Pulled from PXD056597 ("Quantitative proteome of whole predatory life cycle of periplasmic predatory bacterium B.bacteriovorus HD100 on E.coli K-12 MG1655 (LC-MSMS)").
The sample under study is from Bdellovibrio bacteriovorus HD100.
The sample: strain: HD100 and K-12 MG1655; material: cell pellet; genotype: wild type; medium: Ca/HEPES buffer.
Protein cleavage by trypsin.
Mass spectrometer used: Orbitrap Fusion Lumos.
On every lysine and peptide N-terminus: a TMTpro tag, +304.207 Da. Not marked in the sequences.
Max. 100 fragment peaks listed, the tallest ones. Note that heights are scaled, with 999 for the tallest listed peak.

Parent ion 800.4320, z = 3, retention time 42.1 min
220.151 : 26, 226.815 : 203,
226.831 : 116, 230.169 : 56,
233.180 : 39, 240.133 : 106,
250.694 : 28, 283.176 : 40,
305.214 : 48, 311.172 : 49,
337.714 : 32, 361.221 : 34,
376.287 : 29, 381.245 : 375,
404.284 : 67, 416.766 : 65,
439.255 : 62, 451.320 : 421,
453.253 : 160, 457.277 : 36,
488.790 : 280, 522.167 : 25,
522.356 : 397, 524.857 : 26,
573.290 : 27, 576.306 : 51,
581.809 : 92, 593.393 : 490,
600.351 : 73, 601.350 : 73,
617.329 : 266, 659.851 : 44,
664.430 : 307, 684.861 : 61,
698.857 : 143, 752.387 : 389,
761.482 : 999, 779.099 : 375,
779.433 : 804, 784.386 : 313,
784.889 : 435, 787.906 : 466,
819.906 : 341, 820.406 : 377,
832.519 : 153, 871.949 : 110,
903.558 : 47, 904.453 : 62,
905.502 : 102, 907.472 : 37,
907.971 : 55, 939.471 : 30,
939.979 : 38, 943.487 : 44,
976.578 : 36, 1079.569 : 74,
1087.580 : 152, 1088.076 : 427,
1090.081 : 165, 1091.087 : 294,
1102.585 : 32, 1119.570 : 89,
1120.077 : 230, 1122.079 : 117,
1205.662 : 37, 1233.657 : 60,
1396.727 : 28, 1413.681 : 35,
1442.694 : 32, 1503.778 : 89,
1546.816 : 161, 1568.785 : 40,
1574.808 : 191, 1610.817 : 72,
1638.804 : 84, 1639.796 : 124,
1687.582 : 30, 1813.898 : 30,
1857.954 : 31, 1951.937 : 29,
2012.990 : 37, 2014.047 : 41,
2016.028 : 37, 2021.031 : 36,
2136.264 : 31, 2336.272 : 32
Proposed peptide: VTREDVM(ox)SSGGGAAPAAAK
Chance of being right: 99%
Modifications: oxidation on M7; Molecular formula: C88[13C]14H173N25[15N]4O34S; Calculated mass: 2398.2772 Da; Matched intensity: 57%; Cleavages seen: 10 of 18; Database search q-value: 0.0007
Marked peaks:
- int(AAP), 240.133
- whole tag, 305.214
- int(AAPA), 311.172
- a1+, 376.287
- y5++, 381.245
- b1+, 404.284
- y6++, 416.766
- y1+, 451.320
- b5++, 453.253
- y2+, 522.356
- b7++, 576.306
- y3+, 593.393
- y4+, 664.430
- y5+, 761.482
- precursor-CH4SO+++, 779.099
- precursor-CH4SO+++ isotope, 779.433
- b13++, 784.386
- b13++ isotope, 784.889
- b14++, 819.906
- b14++ isotope, 820.406
- y6+, 832.519
- y7+, 903.558
- b5+, 905.502
- b17++, 939.471
- b17++ isotope, 939.979
- b13-CH4SO+, 1503.778
- b14-CH4SO+, 1574.808
- a14+, 1610.817
- b14+, 1638.804
- b14+ isotope, 1639.796